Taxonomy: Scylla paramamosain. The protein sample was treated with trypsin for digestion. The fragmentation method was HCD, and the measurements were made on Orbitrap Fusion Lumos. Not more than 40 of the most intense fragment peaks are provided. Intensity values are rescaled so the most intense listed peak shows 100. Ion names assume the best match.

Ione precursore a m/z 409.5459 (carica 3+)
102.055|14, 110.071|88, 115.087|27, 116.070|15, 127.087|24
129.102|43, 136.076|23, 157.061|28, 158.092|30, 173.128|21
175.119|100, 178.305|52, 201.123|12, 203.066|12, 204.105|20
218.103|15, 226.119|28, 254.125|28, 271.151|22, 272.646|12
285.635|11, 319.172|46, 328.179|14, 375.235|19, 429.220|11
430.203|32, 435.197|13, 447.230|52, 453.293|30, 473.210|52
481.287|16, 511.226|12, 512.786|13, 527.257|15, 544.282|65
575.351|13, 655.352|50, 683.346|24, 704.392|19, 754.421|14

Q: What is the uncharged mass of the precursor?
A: The neutral mass is 1225.616 Da, from (m/z − 1.00728) × 3.

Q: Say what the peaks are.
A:
158.092	y1-NH3
175.119	y1
203.066	b2
226.119	int. PQ
271.151	int. NR
272.646	y5^2
285.635	b5^2
319.172	y3
429.220	y4-H2O
430.203	y4-NH3
447.230	y4
473.210	b4
481.287	int. NRPL
512.786	y9^2
527.257	y5-NH3
544.282	y5
655.352	a6
683.346	b6
754.421	y7

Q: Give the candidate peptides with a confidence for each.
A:
#1 SDNRPLPQGSR: 99%